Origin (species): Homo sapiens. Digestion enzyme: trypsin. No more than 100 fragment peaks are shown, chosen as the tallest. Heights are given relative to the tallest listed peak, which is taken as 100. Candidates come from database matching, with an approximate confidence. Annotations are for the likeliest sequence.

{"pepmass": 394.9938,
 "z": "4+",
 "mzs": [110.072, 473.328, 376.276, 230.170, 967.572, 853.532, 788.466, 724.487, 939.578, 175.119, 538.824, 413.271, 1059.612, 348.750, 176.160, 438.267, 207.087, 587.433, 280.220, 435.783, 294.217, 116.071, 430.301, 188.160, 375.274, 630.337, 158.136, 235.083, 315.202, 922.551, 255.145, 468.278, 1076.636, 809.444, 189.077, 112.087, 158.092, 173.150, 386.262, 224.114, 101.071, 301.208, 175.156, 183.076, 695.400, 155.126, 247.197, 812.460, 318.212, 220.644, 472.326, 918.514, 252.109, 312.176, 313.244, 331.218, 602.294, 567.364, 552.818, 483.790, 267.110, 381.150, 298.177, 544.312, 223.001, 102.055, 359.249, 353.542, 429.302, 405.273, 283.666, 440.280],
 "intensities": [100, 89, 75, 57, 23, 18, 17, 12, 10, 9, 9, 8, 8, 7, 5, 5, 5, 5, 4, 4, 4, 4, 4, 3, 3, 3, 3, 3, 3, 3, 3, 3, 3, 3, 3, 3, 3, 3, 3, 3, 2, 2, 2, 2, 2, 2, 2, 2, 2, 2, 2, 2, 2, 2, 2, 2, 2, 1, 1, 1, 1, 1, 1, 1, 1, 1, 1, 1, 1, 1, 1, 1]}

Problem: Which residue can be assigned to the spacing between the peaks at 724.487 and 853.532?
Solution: The residue matching the gap of 129.045 is glutamate (E), residue mass 129.043.

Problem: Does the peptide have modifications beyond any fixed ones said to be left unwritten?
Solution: Yes. What should be reported: a TMT 6/10/11-plex tag on the N-terminus, a TMT 6/10/11-plex tag on K1 and a TMT 6/10/11-plex tag on K7.

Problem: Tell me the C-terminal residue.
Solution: K, lysine.

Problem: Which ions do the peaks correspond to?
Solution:
| m/z | ion |
|---|---|
| 376.28 | y(1) +K[TMT6plex] |
| 473.33 | y(2) +P |
| 587.43 | b(1) +[TMT6plex]-K[TMT6plex] |
| 294.22 | b(1)^2 |
| 724.49 | b(2) +H |
| 853.53 | b(3) +E |
| 967.57 | b(4) +N |
| 552.82 | b(5)^2 +H |
| 359.25 | y(1)-NH3 |
| 544.31 | b(5)-NH3^2 |
| 939.58 | a(4) |
| 224.11 | int NH-CO |
| 252.11 | int NH |
| 267.11 | int HE |
| 381.15 | int HEN |
| 102.06 | Imm-E |
| 110.07 | Imm-H |
| 230.17 | intact tag |

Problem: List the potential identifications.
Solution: [TMT6plex]-K[TMT6plex]HENHPK[TMT6plex], near certain, 99%

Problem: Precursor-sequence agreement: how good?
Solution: Calculated m/z: 394.9936; error: +0.4 ppm.

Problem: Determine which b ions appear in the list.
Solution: b1, b2, b3, b4 and b5.

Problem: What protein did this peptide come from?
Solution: Nucleobindin-2 (NUCB2, P80303), residues 213 to 219.

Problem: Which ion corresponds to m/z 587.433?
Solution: mz=587.433; ion=b(1); description=the first residue (K), charge 1+